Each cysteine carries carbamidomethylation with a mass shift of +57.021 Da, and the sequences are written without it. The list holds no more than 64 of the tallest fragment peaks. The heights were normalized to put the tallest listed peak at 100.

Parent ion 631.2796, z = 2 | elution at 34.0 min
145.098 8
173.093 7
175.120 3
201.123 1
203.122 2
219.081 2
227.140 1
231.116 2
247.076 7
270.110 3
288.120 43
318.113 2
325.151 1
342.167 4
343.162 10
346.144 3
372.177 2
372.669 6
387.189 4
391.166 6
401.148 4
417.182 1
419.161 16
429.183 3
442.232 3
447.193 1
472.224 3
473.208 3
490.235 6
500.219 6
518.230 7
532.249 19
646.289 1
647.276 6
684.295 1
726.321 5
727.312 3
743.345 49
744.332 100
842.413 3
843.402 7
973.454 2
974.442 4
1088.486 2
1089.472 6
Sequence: TADMVPN(+0.98)GGGGER
P(correct): 99%
Mods: deamidation on N7
Chemical formula: C49H80N16O21S
Error: +3.3 ppm
Species: Homo sapiens
Peak annotations:
* 145.10 = a(2)
* 173.09 = b(2)
* 175.12 = y(1)
* 203.12 = int(MV-CO)
* 219.08 = int(DM-CO)
* 231.12 = int(MV)
* 247.08 = int(DM)
* 270.11 = b(3)-H2O
* 288.12 = b(3)
* 318.11 = int(ADM)
* 346.14 = int(DMV)
* 372.67 = y(8)++
* 391.17 = a(4)
* 401.15 = b(4)-H2O
* 417.18 = int(ADMV)
* 419.16 = b(4)
* 490.24 = a(5)
* 500.22 = b(5)-H2O
* 518.23 = b(5)
* 532.25 = y(6)
* 647.28 = y(7)
* 726.32 = y(8)-H2O
* 744.33 = y(8)
* 843.40 = y(9)
* 974.44 = y(10)
* 1089.47 = y(11)

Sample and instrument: Sample source (organism): Homo sapiens. Proteins were proteolysed with trypsin. The fragmentation method was HCD.